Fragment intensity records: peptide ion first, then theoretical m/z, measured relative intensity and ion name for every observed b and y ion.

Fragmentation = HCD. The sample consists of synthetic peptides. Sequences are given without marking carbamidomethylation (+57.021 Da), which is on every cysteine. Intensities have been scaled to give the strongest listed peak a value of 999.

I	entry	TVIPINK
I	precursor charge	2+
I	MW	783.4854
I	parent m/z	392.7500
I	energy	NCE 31
147.11,291 y1
201.12,81 b2
236.15,6 y4^2
261.16,236 y2
314.21,960 b3
411.26,20 b4
471.29,999 y4
524.34,32 b5
584.38,194 y5
638.39,7 b6
$$$$

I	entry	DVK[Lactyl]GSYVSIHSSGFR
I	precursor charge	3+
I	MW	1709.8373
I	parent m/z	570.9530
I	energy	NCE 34
175.12,113 y1
215.10,139 b2
322.19,11 y2
345.67,225 y6^2
402.21,42 y7^2
415.22,161 b3
445.73,151 y8^2
466.24,141 y4
495.26,139 y9^2
553.27,541 y5
559.27,11 b5
576.79,80 y10^2
579.79,13 b10^2
620.31,97 y11^2
648.82,340 y12^2
690.33,751 y6
695.34,11 b13^2
748.88,114 y13^2
803.42,258 y7
890.45,999 y8
989.52,307 y9
1152.58,121 y10
1239.61,65 y11
1296.63,75 y12
$$$$

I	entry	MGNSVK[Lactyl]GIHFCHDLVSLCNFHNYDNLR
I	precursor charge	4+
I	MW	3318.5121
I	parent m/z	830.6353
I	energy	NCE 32
175.12,999 y1
189.07,222 b2
288.20,105 y2
303.11,224 b3
390.14,141 b4
402.25,243 y3
466.22,157 y7^2
489.23,53 y11^3
572.28,47 b10^2
627.30,22 y15^3
680.34,35 y5
720.83,12 b12^2
733.34,74 y11^2
746.35,521 b7
775.35,47 y18^3
794.38,260 y6
927.93,759 b16^2
931.44,80 y7
977.47,28 y23^3
1011.45,62 b25^3
1044.49,217 y25^3
1078.51,188 y8
1192.55,25 y9
1320.60,10 b22^2
1516.67,25 b25^2
$$$$

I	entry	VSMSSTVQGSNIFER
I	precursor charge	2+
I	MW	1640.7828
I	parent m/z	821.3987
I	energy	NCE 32
175.12,149 y1
187.11,64 b2
304.16,27 y2
318.15,23 b3
405.18,102 b4
451.23,51 y3
525.27,10 y9^2
564.31,48 y4
593.26,16 b6
662.83,13 y12^2
678.36,14 y5
692.33,35 b7
728.35,1 y13^2
765.39,39 y6
822.41,999 y7
877.41,8 b9
950.47,218 y8
964.44,20 b10
1049.54,117 y9
1078.48,4 b11
1150.59,78 y10
1237.62,40 y11
1324.65,69 y12
$$$$

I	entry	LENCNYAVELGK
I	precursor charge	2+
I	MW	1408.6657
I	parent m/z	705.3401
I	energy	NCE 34
147.11,430 y1
204.13,999 y2
243.13,831 b2
317.22,856 y3
357.18,193 b3
446.26,959 y4
517.21,78 b4
527.26,57 y9^2
545.33,631 y5
616.37,805 y6
779.43,539 y7
893.47,482 y8
1053.50,312 y9
1167.55,593 y10
1296.59,127 y11
$$$$

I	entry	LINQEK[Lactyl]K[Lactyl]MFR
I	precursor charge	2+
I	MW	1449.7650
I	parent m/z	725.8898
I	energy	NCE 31
175.12,999 y1
227.18,379 b2
322.19,332 y2
341.22,160 b3
427.23,32 y5^2
453.23,492 y3
469.28,87 b4
555.78,20 y7^2
598.32,95 b5
612.81,135 y8^2
653.34,384 y4
669.35,108 y9^2
853.46,561 y5
982.50,614 y6
1110.56,236 y7
1224.60,534 y8
$$$$

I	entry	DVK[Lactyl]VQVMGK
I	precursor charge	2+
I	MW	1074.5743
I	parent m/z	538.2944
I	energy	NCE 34
147.11,162 y1
204.13,497 y2
215.10,200 b2
335.17,658 y3
415.22,525 b3
431.25,155 y7^2
434.24,424 y4
480.78,25 y8^2
514.29,62 b4
562.30,528 y5
642.35,34 b5
661.37,999 y6
741.41,27 b6
861.49,887 y7
$$$$

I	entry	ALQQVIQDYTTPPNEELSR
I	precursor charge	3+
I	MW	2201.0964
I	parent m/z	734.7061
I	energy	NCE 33
175.12,133 y1
185.13,63 b2
262.15,38 y2
313.19,72 b3
375.24,44 y3
422.71,191 y7^2
441.25,112 b4
471.24,934 y8^2
504.28,65 y4
521.76,21 y9^2
540.31,207 b5
572.29,14 y10^2
633.32,71 y5
653.40,97 b6
747.36,134 y6
781.46,21 b7
844.42,503 y7
896.48,60 b8
941.47,999 y8
1042.52,170 y9
1059.55,14 b9
1143.56,136 y10
1306.63,34 y11
1421.65,39 y12
$$$$

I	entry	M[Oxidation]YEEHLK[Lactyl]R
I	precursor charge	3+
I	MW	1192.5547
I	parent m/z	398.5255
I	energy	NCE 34
175.12,380 y1
244.66,29 y3^2
311.11,10 b2
313.19,416 y4^2
375.24,779 y2
377.71,49 y5^2
440.15,11 b3
442.24,61 y6^2
488.32,999 y3
510.23,6 b7^2
523.77,33 y7^2
569.19,63 b4
625.38,325 y4
754.42,127 y5
883.46,79 y6
$$$$